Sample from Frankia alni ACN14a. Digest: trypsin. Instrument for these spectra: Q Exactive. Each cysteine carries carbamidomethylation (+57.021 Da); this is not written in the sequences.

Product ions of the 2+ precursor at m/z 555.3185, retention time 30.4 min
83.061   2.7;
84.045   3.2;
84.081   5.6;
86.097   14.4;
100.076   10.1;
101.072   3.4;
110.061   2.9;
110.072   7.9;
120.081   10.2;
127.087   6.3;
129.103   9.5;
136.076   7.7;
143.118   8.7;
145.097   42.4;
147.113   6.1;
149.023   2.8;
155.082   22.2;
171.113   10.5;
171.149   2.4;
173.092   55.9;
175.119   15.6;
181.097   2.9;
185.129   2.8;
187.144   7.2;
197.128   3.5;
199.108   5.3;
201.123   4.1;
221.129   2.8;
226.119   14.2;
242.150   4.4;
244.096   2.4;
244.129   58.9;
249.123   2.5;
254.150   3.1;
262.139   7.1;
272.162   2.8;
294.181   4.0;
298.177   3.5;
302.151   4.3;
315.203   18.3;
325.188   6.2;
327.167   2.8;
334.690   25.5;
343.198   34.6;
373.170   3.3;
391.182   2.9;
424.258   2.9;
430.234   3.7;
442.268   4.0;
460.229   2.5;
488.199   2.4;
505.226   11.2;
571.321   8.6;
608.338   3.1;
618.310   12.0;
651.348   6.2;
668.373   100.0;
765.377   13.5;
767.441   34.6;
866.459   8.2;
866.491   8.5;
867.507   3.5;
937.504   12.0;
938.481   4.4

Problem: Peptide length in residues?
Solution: Residue count: 11.

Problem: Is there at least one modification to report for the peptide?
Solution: None.

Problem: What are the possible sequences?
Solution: TAAVVPPVAER 0.99

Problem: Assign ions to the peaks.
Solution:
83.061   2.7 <n/a>;
84.045   3.2 <imm. E-H2O>;
84.081   5.6 <n/a>;
86.097   14.4 <n/a>;
100.076   10.1 <n/a>;
101.072   3.4 <n/a>;
110.061   2.9 <n/a>;
110.072   7.9 <n/a>;
120.081   10.2 <n/a>;
127.087   6.3 <n/a>;
129.103   9.5 <n/a>;
136.076   7.7 <n/a>;
143.118   8.7 <int(AV-CO)>;
145.097   42.4 <a_2>;
147.113   6.1 <n/a>;
149.023   2.8 <n/a>;
155.082   22.2 <b_2-H2O>;
171.113   10.5 <int(AV)>;
171.149   2.4 <n/a>;
173.092   55.9 <b_2>;
175.119   15.6 <y_1>;
181.097   2.9 <n/a>;
185.129   2.8 <n/a>;
187.144   7.2 <n/a>;
197.128   3.5 <int(VP)>;
199.108   5.3 <n/a>;
201.123   4.1 <n/a>;
221.129   2.8 <n/a>;
226.119   14.2 <b_3-H2O>;
242.150   4.4 <int(AAV)>;
244.096   2.4 <n/a>;
244.129   58.9 <b_3>;
249.123   2.5 <n/a>;
254.150   3.1 <n/a>;
262.139   7.1 <n/a>;
272.162   2.8 <n/a>;
294.181   4.0 <int(VPP)>;
298.177   3.5 <n/a>;
302.151   4.3 <n/a>;
315.203   18.3 <a_4>;
325.188   6.2 <b_4-H2O>;
327.167   2.8 <n/a>;
334.690   25.5 <y_6++>;
343.198   34.6 <b_4>;
373.170   3.3 <n/a>;
391.182   2.9 <n/a>;
424.258   2.9 <b_5-H2O>;
430.234   3.7 <n/a>;
442.268   4.0 <b_5>;
460.229   2.5 <n/a>;
488.199   2.4 <n/a>;
505.226   11.2 <n/a>;
571.321   8.6 <y_5>;
608.338   3.1 <n/a>;
618.310   12.0 <n/a>;
651.348   6.2 <y_6-NH3>;
668.373   100.0 <y_6>;
765.377   13.5 <n/a>;
767.441   34.6 <y_7>;
866.459   8.2 <n/a>;
866.491   8.5 <n/a>;
867.507   3.5 <n/a>;
937.504   12.0 <n/a>;
938.481   4.4 <n/a>
Probably co-isolated: ATATFLNEDK, 2+, precursor 555.28. Ions: 147.113: y_1, 262.139: y_2, 391.182: y_3, 505.226: y_4, 618.310: y_5, 765.377: y_6